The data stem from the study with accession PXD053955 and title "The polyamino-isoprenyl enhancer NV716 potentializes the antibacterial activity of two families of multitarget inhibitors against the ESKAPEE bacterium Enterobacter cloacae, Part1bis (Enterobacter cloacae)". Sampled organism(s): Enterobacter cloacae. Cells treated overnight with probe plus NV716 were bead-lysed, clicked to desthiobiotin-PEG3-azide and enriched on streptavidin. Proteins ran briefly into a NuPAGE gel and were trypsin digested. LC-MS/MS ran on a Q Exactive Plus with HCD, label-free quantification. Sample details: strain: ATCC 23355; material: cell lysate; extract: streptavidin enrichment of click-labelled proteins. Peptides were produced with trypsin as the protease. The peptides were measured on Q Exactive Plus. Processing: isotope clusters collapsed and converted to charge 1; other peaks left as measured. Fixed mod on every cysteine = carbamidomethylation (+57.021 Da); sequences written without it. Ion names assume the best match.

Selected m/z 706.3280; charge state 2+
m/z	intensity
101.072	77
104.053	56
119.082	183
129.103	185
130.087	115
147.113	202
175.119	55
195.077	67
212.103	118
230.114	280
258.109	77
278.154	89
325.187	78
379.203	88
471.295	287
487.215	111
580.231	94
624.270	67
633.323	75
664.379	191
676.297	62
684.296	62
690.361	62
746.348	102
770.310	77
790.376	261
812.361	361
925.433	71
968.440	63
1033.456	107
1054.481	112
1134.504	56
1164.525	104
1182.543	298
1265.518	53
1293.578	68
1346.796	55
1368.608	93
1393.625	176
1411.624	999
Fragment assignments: none made
Hits: not identified